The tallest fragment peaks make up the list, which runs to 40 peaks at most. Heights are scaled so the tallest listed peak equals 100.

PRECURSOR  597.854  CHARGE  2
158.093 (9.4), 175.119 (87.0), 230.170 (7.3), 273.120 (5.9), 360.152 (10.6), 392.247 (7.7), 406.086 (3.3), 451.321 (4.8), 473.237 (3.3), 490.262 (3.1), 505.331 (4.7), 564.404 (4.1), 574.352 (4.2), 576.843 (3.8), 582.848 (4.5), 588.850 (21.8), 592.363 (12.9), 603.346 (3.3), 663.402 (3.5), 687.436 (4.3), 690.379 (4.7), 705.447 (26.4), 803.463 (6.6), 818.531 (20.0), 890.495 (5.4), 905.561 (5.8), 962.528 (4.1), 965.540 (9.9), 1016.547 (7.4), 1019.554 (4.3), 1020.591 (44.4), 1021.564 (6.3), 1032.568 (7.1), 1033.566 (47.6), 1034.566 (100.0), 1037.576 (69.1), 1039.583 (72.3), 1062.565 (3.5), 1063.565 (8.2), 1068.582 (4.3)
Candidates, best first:
#1 (+304.21)-SLSLLSDR (confident, 99%)
Molecular formula: C45[13C]7H92N12[15N]2O17 | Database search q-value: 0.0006 | Protein: Peroxisomal membrane protein PEX16 (Pex16, Q91XC9) | Taxon: Mus musculus | Observed mass: 1193.693 Da | Cleavage: one end was not made by the enzyme
Peak assignments: 158.093: y1-NH3 | 175.119: y1 | 273.120: y2-NH3 | 360.152: y3-NH3 | 392.247: b1 | 473.237: y4-NH3 | 490.262: y4 | 505.331: b2 | 574.352: b3-H2O | 588.850: prec-H2O^2 | 592.363: b3 | 603.346: y5 | 687.436: b4-H2O | 690.379: y6 | 705.447: b4 | 803.463: y7 | 818.531: b5 | 905.561: b6 | 1020.591: b7

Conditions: Species of origin: Mus musculus. The sample: extract: streptavidin-enriched biotinylated proteins; fraction: fraction 7. Protease for the digest: trypsin. Fragmentation method: HCD.